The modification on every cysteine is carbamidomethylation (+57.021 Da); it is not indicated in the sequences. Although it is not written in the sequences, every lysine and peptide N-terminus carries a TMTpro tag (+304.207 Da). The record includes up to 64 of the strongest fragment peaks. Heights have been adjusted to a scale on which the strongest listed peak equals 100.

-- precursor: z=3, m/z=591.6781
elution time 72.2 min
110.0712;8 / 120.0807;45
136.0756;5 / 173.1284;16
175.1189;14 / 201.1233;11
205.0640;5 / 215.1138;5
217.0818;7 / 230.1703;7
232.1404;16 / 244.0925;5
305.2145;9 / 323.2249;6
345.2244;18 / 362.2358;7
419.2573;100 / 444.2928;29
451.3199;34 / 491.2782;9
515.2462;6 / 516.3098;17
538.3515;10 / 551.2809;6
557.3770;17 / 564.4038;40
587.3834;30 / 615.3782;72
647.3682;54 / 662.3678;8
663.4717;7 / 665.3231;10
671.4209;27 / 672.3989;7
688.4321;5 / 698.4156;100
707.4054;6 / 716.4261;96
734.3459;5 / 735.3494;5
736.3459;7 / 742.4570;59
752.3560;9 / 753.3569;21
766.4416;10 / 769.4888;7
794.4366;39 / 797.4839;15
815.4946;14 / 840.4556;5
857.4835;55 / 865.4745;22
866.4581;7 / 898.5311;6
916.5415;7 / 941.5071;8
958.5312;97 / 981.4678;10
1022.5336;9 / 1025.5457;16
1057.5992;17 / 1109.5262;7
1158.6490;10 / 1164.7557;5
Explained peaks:
int(VT-CO) 173.1284
y1 175.1189
int(VT) 201.1233
y2-NH3 215.1138
int(TD) 217.0818
y2 232.1404
whole tag 305.2145
y3 345.2244
b1 362.2358
b2 419.2573
y4 444.2928
b3 516.3098
y5 557.3770
a4 587.3834
b4 615.3782
y6 671.4209
a5 688.4321
b5-H2O 698.4156
b5 716.4261
y7 742.4570
b6-H2O 797.4839
b6 815.4946
y8-NH3 840.4556
y8 857.4835
b7-H2O 898.5311
b7 916.5415
y9-NH3 941.5071
y9 958.5312
y10 1057.5992
y11 1158.6490
Peptide: GGPVTVTDANLVLGR - confident, 99%
Molecular formula: C71[13C]7H134N20[15N]2O24; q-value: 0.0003; Observed mass: 1772.012 Da; Residues the ladder does not order: none

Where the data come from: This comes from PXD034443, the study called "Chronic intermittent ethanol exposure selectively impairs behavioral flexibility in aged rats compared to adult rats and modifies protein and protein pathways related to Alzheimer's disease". Sample source (organism): Rattus norvegicus. Sample conditions: material: hippocampus; time: aged (70 weeks old at start); tmt mix: ethanol gavage and water gavage rats; fraction: 2. Cleaved with trypsin. The instrument in this experiment was Q Exactive HF.